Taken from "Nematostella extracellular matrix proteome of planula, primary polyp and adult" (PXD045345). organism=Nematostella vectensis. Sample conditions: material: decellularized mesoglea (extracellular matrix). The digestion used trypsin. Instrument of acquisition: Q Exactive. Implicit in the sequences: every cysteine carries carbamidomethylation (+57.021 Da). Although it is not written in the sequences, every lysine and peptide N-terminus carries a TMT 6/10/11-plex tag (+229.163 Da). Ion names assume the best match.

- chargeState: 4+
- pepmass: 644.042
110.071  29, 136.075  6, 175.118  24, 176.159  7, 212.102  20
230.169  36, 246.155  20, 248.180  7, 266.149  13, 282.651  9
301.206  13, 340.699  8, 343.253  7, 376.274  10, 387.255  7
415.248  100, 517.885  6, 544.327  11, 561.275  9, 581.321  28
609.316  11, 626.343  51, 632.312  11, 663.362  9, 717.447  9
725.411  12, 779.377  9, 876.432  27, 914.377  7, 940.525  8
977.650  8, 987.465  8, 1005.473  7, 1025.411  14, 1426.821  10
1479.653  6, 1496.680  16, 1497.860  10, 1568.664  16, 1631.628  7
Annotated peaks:
| m/z | ion |
|---|---|
| 175.12 | y1 |
| 212.10 | internal NP |
| 230.17 | cleaved tag |
| 246.16 | y2 |
| 301.21 | b1 |
| 387.26 | a2 |
| 415.25 | b2 |
| 561.28 | y4 |
| 609.32 | b4-NH3 |
| 626.34 | b4 |
| 632.31 | y5 |
| 725.41 | b5 |
| 779.38 | y6 |
| 876.43 | y7 |
| 987.47 | y8-H2O |
| 1005.47 | y8 |
| 1568.66 | b13 |
Putative peptide: ANPNVESSTATNDEPFAWEAR with a calcium ion in place of two protons (+37.947 Da); the site is not settled (90%)